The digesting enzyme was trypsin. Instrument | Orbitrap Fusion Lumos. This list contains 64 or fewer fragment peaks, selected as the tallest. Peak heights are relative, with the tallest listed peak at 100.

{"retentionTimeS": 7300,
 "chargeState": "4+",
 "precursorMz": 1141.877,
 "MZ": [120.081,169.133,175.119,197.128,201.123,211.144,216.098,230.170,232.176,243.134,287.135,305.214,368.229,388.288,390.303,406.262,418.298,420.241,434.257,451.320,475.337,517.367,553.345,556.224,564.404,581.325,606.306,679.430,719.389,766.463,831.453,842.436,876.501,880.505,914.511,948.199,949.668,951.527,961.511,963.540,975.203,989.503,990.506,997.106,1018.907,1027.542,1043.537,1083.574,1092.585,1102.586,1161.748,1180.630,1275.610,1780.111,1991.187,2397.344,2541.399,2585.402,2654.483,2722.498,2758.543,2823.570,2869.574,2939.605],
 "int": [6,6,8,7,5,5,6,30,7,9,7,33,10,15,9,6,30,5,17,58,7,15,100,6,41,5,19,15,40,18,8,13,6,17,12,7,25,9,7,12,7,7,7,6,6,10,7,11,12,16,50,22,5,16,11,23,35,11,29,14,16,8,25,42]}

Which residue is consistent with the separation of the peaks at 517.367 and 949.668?
Gap of 432.301 observed, consistent with residue mass 432.302 for lysine (K) with a TMTpro tag.

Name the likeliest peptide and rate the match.
[TMTpro]-IVK[TMTpro]PN[Deamidated]GEK[TMTpro]PDEFESGISQALLELEM[Oxidation]NSDLK[TMTpro]
Conf.: confident

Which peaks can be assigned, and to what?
{"imm. F": 120.081, "internal IS": 201.123, "internal SQ": 216.098, "internal LE": 243.134, "internal SQA": 287.135, "intact tag": 305.214, "a1": 390.303, "b1": 418.298, "y1": 451.320, "b3(2+)": 475.337, "b2": 517.367, "y2": 564.404, "y3": 679.430, "y4": 766.463, "internal PN[Deamidated]GEK[TMTpro]": 831.453, "y5": 880.505, "b17(3+)": 914.511, "b3": 949.668, "y6-CH4SO": 963.540, "y6": 1027.542, "y7-CH4SO": 1092.585, "b5": 1161.748, "b8": 1780.111, "b13": 2397.344, "b15": 2541.399, "b16": 2654.483, "b18": 2869.574}